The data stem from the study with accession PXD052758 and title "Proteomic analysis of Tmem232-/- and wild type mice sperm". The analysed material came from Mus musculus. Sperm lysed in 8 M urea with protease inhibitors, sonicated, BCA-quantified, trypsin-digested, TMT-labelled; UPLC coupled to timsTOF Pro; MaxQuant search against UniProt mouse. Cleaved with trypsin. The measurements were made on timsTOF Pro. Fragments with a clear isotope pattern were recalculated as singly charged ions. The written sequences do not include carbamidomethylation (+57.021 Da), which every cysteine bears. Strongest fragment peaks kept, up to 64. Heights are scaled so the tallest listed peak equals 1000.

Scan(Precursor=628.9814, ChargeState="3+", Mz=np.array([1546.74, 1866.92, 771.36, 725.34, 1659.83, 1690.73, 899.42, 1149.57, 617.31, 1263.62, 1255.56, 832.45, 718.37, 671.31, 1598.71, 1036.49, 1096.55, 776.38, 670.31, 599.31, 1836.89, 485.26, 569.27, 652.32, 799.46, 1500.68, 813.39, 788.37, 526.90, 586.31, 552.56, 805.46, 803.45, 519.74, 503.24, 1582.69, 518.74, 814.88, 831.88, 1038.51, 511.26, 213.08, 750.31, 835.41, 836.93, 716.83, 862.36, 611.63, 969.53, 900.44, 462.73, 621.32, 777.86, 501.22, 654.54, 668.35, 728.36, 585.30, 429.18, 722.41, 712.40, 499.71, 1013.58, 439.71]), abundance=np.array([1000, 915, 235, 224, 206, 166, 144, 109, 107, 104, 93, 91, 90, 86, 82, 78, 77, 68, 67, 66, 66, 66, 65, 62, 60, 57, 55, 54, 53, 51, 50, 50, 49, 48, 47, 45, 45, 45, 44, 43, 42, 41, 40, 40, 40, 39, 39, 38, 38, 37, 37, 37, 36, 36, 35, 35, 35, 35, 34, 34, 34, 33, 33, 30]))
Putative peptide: QPLPWNLHQTTSSYGR (prob. 99%)
Molecular formula: C84H125N25O25; Residues whose order the peaks leave open: Q1-P2, S12-R16
What each peak is: 511.26 (int. LPWN), 518.74 (y9++), 569.27 (y5), 599.31 (b10-H2O++), 670.31 (y6), 716.83 (y12-NH3++), 718.37 (b6-H2O), 725.34 (y12++), 771.36 (y7), 776.38 (int. PWNLHQ), 899.42 (y8), 1036.49 (y9), 1096.55 (b9-H2O), 1149.57 (y10), 1263.62 (y11), 1546.74 (y13), 1659.83 (y14)